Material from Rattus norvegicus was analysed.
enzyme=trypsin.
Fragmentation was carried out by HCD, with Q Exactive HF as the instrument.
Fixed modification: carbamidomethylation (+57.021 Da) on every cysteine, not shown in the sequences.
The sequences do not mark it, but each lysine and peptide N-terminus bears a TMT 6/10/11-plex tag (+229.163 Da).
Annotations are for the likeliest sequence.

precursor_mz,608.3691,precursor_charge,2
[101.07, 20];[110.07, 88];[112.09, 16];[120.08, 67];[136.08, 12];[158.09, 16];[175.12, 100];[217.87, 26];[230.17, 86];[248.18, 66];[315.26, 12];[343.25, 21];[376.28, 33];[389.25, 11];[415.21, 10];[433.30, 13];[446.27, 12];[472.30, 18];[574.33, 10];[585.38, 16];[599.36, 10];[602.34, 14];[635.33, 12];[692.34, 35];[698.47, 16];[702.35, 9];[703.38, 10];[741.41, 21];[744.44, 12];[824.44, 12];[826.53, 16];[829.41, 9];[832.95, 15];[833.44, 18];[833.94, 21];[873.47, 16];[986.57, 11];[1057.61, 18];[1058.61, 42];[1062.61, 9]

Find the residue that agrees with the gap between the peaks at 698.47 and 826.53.
The gap is 128.06, which matches glutamine (Q), residue mass 128.06.

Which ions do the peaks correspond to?
y1 +R at 175.12, y6 at 744.44, y7 +E at 873.47, b1 +L at 343.25, b2 +E at 472.30, b3 +I at 585.38, b4 +I at 698.47, b5 +Q at 826.53, y1-NH3 at 158.09, a1 at 315.26, precursor-H2O²⁺ at 599.36, imm. Q at 101.07, imm. R-NH3 at 112.09, tag ion at 230.17

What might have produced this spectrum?
LEIIQSQR, confident, 99%

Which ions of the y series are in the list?
y1, y6 and y7.

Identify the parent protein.
Tyrosine-protein phosphatase non-receptor type 6 (Ptpn6, P81718), residues 525 to 532; the same sequence is also encoded elsewhere (other genes: 1).

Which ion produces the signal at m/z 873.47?
Peak at m/z 873.47, assigned y7: the last 7 residues (EIIQSQR), charge 1+.

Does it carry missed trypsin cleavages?
Zero.